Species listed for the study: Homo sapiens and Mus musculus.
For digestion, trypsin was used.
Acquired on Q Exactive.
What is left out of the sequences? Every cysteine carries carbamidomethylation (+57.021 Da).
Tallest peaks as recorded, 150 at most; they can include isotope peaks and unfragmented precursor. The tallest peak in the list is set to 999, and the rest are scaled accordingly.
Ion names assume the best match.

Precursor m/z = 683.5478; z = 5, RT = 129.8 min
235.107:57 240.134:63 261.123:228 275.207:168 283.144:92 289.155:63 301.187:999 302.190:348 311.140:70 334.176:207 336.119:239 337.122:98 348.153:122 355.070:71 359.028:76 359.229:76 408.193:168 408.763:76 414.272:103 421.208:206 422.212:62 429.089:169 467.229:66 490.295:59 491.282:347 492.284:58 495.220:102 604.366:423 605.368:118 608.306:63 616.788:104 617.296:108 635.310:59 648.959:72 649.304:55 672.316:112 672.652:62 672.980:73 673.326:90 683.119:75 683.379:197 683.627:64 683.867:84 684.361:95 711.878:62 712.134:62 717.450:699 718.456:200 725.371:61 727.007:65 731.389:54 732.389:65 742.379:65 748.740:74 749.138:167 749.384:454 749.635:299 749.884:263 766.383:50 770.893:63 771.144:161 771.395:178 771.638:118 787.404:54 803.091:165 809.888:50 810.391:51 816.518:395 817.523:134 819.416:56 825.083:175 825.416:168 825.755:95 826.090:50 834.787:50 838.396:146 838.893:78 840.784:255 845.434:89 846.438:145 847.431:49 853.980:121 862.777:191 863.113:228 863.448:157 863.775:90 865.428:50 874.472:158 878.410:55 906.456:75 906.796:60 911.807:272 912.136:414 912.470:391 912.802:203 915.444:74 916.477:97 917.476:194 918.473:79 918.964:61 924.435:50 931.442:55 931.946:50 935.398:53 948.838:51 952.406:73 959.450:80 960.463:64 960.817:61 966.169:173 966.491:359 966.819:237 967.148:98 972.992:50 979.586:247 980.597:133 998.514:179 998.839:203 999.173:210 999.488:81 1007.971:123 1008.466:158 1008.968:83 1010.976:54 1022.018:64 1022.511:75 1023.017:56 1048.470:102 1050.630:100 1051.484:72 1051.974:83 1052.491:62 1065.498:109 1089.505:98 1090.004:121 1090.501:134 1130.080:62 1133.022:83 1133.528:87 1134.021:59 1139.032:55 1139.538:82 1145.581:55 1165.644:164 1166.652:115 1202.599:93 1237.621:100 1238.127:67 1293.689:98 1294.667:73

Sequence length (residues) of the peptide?
The peptide is 29 residues long.

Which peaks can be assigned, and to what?
y2	275.207
y4	491.282
y5	604.366
y6	717.450
y6^2	359.229
y7	816.518
y7^2	408.763
y8	979.586
y8^2	490.295
y9	1050.630
y10	1165.644
y11	1293.689
y14^2	865.428
y17^2	1022.018
y21^3	825.083
y22^3	862.777
y23^3	911.807
y25^3	998.514
b3	334.176
b4	421.208
y12-18^2	711.878
internal SPY	348.153
internal PYF	408.193
internal SPYF	495.220
b4 iso1	422.212
y4 iso1	492.284
y5 iso1	605.368
y6 iso1	718.456
y7 iso1	817.523
y21^3 iso1	825.416
y21^3 iso2	825.755
y21^3 iso3	826.090
y22^3 iso1	863.113
y22^3 iso2	863.448
y23^3 iso1	912.136
y23^3 iso2	912.470
y23^3 iso3	912.802
y8 iso1	980.597
y17^2 iso1	1022.511
y17^2 iso2	1023.017
y10 iso1	1166.652

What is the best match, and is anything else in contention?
{"GYISPYFINTSKGQKCEFQDAYVLLSEKK": "99%"}
Apparently also in the isolation window: YGDLANWMIPGK [z=2] - y3 301.187, b3 336.119, y4 414.272, y6 731.389, y7 845.434, y8 916.477